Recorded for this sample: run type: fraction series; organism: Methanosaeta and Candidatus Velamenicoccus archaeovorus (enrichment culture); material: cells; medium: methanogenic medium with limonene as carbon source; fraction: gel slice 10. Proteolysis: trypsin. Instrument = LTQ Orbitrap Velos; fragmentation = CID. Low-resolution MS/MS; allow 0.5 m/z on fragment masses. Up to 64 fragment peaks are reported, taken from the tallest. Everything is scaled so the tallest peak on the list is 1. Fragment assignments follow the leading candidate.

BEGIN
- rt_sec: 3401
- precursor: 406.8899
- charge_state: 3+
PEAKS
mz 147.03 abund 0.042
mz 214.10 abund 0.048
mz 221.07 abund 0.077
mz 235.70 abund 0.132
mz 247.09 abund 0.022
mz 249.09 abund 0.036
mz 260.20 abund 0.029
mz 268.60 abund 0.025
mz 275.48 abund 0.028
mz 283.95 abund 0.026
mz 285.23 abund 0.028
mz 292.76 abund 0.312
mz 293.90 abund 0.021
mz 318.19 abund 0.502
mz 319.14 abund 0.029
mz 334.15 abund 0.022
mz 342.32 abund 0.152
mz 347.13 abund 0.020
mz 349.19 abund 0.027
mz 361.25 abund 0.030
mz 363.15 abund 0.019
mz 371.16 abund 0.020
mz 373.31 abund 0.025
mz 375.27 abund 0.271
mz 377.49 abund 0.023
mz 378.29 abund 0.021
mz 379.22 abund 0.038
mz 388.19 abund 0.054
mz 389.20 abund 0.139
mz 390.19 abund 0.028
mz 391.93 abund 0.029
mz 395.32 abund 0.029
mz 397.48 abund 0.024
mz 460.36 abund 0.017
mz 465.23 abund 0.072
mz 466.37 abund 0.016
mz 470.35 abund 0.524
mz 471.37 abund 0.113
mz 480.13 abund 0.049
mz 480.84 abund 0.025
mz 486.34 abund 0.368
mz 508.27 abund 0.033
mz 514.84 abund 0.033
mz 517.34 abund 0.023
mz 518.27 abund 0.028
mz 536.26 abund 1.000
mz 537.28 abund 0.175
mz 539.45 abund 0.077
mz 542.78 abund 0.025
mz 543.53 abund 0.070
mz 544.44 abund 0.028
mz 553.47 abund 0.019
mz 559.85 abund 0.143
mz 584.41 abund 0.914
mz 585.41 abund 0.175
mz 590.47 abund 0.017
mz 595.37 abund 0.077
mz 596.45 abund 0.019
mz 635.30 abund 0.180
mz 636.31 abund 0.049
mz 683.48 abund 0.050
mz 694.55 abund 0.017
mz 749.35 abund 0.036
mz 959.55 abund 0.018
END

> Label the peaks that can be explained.
mz,ion
536.26,b5
584.41,y5
470.35,y4
318.19,b3 or b6(2+)
486.34,y9(2+)
292.76,y5(2+)
375.27,b7(2+)
635.30,b6
585.41,y5 13C
537.28,b5 13C
342.32,y6(2+)
235.70,y4(2+)
471.37,y4 13C
465.23,b4
683.48,y6
636.31,b6 13C
749.35,b7
260.20,y2
518.27,b5-H2O
268.60,b5(2+)
373.31,y3
247.09,b2
959.55,b9
466.37,b4 13C

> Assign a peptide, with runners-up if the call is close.
MDAFAVNPLIK
Assignment confidence: near certain, 99%

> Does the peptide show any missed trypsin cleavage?
Missed sites: 0.

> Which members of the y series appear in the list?
y2, y3, y4, y5, y6 and y9.

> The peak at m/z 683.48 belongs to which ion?
m/z 683.48, ion y6, the last 6 residues (VNPLIK), charge 1+.